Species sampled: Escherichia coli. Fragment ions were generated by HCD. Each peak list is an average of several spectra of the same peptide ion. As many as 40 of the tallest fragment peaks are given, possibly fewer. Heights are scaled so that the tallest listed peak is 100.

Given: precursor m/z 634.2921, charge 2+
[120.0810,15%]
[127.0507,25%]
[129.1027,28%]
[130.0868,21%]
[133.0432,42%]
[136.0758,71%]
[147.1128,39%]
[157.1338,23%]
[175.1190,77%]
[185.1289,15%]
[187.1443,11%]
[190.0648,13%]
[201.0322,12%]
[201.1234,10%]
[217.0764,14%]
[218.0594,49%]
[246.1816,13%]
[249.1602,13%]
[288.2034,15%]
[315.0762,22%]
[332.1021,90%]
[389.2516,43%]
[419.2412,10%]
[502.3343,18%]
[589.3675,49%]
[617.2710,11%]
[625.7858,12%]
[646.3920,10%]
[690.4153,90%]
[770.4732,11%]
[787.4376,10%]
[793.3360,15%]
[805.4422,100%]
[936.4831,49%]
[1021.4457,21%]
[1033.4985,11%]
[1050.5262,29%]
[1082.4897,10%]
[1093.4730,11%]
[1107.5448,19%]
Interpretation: C[+57.0215]GNMDTSITIR
Reliability: almost certain
Runners-up: none
Modified residues: carbamidomethylation on C1
Elemental formula: C49H86N16O19S2
Explained intensity: 66%
Backbone bonds with an ion: 10 of 10
Identified fragments:
[120.0810,15%] [?]
[127.0507,25%] [?]
[129.1027,28%] [?]
[130.0868,21%] [?]
[133.0432,42%] [a1]
[136.0758,71%] [?]
[147.1128,39%] [?]
[157.1338,23%] [?]
[175.1190,77%] [y1]
[185.1289,15%] [?]
[187.1443,11%] [?]
[190.0648,13%] [a2]
[201.0322,12%] [?]
[201.1234,10%] [int SI]
[217.0764,14%] [?]
[218.0594,49%] [b2]
[246.1816,13%] [?]
[249.1602,13%] [?]
[288.2034,15%] [y2]
[315.0762,22%] [b3-NH3]
[332.1021,90%] [b3]
[389.2516,43%] [y3]
[419.2412,10%] [?]
[502.3343,18%] [y4]
[589.3675,49%] [y5]
[617.2710,11%] [?]
[625.7858,12%] [precursor-NH3^2]
[646.3920,10%] [?]
[690.4153,90%] [y6]
[770.4732,11%] [?]
[787.4376,10%] [y7-H2O]
[793.3360,15%] [?]
[805.4422,100%] [y7]
[936.4831,49%] [y8]
[1021.4457,21%] [?]
[1033.4985,11%] [y9-NH3]
[1050.5262,29%] [y9]
[1082.4897,10%] [?]
[1093.4730,11%] [b10]
[1107.5448,19%] [y10]